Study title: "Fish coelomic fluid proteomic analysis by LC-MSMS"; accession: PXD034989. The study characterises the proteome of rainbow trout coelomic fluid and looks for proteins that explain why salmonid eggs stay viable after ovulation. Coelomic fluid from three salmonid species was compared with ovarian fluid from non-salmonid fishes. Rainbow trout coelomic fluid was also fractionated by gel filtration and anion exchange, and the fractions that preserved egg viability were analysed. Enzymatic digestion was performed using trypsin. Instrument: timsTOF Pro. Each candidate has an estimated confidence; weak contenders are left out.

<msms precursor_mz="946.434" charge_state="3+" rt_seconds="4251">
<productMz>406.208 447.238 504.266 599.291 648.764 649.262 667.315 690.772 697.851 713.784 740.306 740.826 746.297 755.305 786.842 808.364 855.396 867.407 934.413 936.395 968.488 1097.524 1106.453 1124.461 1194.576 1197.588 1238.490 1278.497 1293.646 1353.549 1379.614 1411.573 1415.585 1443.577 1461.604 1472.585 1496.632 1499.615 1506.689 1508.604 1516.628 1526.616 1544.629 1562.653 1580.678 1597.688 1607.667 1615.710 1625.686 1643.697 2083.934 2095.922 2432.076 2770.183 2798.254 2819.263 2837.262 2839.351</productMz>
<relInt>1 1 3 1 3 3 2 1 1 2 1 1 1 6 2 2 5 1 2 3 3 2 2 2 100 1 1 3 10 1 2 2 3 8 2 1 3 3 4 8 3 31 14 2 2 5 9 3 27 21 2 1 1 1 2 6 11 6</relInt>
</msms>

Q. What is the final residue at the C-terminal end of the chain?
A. Residue: lysine (K).

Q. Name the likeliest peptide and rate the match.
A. NYKPDNGM[Oxidation]TSGDFTVPEITSYGNWK (0.99)

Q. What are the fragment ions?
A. {"y3": 447.238, "y4": 504.266, "y5": 667.315, "y7": 855.396, "y8": 968.488, "y9": 1097.524, "y10": 1194.576, "y11": 1293.646, "y12++": 697.851, "y22": 2432.076, "b3": 406.208, "b8": 936.395, "b10": 1124.461, "b12++": 648.764, "b13": 1443.577, "b14": 1544.629, "b15": 1643.697, "b19": 2083.934, "b10-H2O": 1106.453, "b12-H2O": 1278.497, "b13-NH3++": 713.784, "b14-H2O": 1526.616, "b15-H2O": 1625.686, "a13": 1415.585, "a14": 1516.628, "a15": 1615.710, "p": 2837.262, "b12++ isotope": 649.262}

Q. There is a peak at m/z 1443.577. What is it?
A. That peak, m/z 1443.577, is b13: the first 13 residues (NYKPDNGMTSGDF), charge 1+.

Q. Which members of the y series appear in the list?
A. y3, y4, y5, y7, y8, y9, y10, y11, y12 and y22.

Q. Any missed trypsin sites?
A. No missed sites.